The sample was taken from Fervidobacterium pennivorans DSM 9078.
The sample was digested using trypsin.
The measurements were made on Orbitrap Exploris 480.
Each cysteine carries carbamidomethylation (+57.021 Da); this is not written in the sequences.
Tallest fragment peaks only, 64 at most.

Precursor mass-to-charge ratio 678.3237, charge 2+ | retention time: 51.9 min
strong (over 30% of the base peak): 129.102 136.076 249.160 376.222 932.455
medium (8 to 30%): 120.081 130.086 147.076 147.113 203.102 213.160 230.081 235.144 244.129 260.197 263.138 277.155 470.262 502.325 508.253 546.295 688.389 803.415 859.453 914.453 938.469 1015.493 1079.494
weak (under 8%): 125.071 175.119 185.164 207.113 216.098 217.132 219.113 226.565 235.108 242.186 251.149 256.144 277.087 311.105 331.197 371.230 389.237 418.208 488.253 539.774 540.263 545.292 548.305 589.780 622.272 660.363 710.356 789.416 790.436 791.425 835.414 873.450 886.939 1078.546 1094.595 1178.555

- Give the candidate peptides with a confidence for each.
  LYM[Oxidation]EDGEIELK [near certain, 99%]

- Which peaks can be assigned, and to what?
  * 147.113 = y1
* 260.197 = y2
* 389.237 = y3
* 502.325 = y4
* 688.389 = y6
* 803.415 = y7
* 932.455 = y8
* 1079.494 = y9
* 277.155 = b2
* 129.102 = y1-18
* 130.086 = y1-17
* 242.186 = y2-18
* 371.230 = y3-18
* 914.453 = y8-18
* 1015.493 = y9-64
* 1178.555 = y10-64
* 249.160 = a2
* 277.087 = int M[Oxidation]E
* 311.105 = int YM[Oxidation]
* 136.076 = imm. Y

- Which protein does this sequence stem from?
  Vitamin B12-dependent ribonucleotide reductase (Ferpe_0850, H9UBS3), residues 266 to 276.